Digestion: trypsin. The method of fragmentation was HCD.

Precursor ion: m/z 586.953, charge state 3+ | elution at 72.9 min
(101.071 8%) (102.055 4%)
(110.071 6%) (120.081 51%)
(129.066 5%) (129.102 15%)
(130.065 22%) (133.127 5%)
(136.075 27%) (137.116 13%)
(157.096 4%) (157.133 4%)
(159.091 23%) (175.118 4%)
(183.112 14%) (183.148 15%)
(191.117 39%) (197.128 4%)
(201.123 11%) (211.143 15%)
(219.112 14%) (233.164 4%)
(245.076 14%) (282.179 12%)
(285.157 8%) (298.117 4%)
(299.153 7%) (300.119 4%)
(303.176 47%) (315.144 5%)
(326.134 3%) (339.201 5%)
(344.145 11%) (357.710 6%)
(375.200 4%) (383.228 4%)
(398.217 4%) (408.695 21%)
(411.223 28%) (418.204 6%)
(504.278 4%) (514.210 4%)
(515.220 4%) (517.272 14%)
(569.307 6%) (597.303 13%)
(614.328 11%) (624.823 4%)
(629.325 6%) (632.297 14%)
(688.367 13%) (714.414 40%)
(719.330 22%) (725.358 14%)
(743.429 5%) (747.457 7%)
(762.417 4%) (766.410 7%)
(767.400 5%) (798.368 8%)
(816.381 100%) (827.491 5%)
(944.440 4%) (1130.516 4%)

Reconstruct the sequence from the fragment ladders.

The precursor is at m/z 586.953, its charge is 3+, and its neutral mass is 1757.837 Da.

y ladder as read from the C-terminus, with water plus a proton (19.018) as the base:
y1 175.118: +156.100 = R
y2 303.176: +128.058 = Q
y3 418.204: +115.028 = D
y4 517.272: +99.068 = V
y5 632.297: +115.025 = D
y6 719.330: +87.033 = S
y7 816.381: +97.051 = P
y8 944.440: +128.059 = Q
y9 1130.516: +186.076 = W
Step from the final y ion to the whole peptide (MH+): 628.33 = an unassigned stretch

b series | from N-terminus | start H+ (1.007):
b2 219.112: +218.105 = a gap that may be A + F (this step gives no order)
b ion 629.325: +410.213 = an unassigned stretch

What the steps support is [218.105 Da][410.213 Da]WQPSDVDQR; they leave the rest open.

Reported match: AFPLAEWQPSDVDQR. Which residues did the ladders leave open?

AF weighs 218.106, for the gap of 218.105.
PLAE weighs 410.217, for the gap of 410.213.
Whole peptide: calculated 1757.837 Da, measured 1757.837.

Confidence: 99%
Peaks accounted for:
175.118: y1
303.176: y2
418.204: y3
517.272: y4
632.297: y5
719.330: y6
816.381: y7
408.695: y7++
944.440: y8
1130.516: y9
219.112: b2
629.325: b6
798.368: y7-H2O
191.117: a2
183.148: internal PL-CO
211.143: internal PL
282.179: internal PLA
300.119: internal PSD
315.144: internal WQ
411.223: internal PLAE
514.210: internal PSDVD
515.220: internal AEWQ
597.303: internal PLAEW
725.358: internal PLAEWQ
101.071: Q immonium
102.055: E immonium
120.081: F immonium
159.091: W immonium